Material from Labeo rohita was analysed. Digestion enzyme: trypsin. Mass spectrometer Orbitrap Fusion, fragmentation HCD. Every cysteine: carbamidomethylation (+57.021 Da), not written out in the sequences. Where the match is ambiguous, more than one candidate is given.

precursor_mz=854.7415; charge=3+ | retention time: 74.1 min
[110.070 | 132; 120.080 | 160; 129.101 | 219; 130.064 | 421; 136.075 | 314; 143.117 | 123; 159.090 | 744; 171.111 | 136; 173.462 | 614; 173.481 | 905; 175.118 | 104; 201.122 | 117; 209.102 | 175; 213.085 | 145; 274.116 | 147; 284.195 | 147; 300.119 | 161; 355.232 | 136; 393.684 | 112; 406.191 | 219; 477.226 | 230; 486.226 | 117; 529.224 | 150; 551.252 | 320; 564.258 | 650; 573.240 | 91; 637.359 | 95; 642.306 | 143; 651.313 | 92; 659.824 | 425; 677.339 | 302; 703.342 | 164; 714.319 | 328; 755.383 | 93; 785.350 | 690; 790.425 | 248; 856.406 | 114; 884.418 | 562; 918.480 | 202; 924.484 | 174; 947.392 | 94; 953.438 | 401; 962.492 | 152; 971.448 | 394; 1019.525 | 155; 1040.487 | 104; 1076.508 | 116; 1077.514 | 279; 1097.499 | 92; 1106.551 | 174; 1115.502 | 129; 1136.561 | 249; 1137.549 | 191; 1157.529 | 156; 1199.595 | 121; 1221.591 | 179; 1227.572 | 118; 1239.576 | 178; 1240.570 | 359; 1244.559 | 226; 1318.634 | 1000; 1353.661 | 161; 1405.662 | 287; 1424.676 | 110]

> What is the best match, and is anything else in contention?
- AHDGGIYAVSWSPDSTQLISASGDK: 0.99

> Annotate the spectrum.
406.191 [y4] | 477.226 [y5 +A] | 564.258 [y6 +S] | 677.339 [y7 +I] | 790.425 [y8 +L] | 918.480 [y9 +Q] | 1019.525 [y10 +T] | 1106.551 [y11 +S] | 1221.591 [y12 +D] | 1318.634 [y13 +P] | 659.824 [y13(2+)] | 1405.662 [y14 +S] | 703.342 [y14(2+)] | 209.102 [b2 +AH] | 551.252 [b6] | 714.319 [b7 +Y] | 785.350 [b8 +A] | 884.418 [b9 +V] | 971.448 [b10 +S] | 486.226 [b10(2+)] | 1157.529 [b11 +W] | 1244.559 [b12 +S] | 129.101 [y1-H2O] | 274.116 [y6-NH3(2+)] | 651.313 [y13-NH3(2+)] | 953.438 [b10-H2O] | 143.117 [internal-GI-CO] | 171.111 [internal-GI] | 201.122 [internal-IS] | 213.085 [internal-PD] | 300.119 [internal-SPD] | 355.232 [internal-QLI] | 529.224 [internal-PDSTQ] | 642.306 [internal-PDSTQL] | 110.070 [immonium H] | 136.075 [immonium Y] | 159.090 [immonium W]

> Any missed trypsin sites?
No missed sites.

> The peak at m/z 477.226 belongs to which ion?
m/z 477.226: y5, the last 5 residues (ASGDK), charge 1+.

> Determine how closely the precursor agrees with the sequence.
The m/z calculates to 854.7417, so the error is -0.3 ppm.